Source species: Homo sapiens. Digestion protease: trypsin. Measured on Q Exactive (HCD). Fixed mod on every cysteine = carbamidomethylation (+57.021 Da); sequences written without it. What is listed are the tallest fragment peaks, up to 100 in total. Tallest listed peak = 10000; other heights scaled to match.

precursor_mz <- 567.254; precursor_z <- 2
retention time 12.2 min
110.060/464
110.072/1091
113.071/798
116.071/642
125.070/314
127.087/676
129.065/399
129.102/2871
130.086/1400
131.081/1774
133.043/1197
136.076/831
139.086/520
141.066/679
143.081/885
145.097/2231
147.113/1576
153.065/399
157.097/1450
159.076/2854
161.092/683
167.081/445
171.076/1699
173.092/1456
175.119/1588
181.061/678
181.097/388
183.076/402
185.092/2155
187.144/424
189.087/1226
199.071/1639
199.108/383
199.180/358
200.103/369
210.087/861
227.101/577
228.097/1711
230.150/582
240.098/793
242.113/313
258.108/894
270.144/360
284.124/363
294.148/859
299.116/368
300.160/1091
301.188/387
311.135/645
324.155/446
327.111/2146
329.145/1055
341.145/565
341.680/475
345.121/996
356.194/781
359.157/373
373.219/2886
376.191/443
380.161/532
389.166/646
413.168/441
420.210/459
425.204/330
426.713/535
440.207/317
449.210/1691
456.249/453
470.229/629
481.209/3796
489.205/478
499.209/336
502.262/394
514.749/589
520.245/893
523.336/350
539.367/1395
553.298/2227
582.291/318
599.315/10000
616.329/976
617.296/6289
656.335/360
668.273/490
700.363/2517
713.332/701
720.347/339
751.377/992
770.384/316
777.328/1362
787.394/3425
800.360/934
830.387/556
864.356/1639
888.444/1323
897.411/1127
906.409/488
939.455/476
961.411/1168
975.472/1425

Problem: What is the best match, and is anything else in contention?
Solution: ATPSCPPEM[Oxidation]K (99%)

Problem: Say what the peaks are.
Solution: 617.296: y5; 481.209: y8^2; 129.102: y1-18; 145.097: a2; 553.298: y5-64; 327.111: internal-PSC-18; 449.210: y8-64^2; 864.356: y7; 147.113: y1; 173.092: b2; 130.086: y1-17; 777.328: y6; 133.043: immonium C(cam); 961.411: y8; 897.411: y8-64; 345.121: internal-PSC; 800.360: y7-64; 520.245: y4; 294.148: y2; 713.332: y6-64; 389.166: y6^2; 230.150: y2-64; 380.161: y6-18^2; 668.273: internal-PSCPPE; 324.155: internal-PPE; 270.144: b3
Likely also present: ASSTSTPEPTR, 2+, precursor 567.28. Ions: 159.076: b2; 175.119: y1; 373.219: y3; 502.262: y4; 599.315: y5; 700.363: y6; 787.394: y7; 888.444: y8; 975.472: y9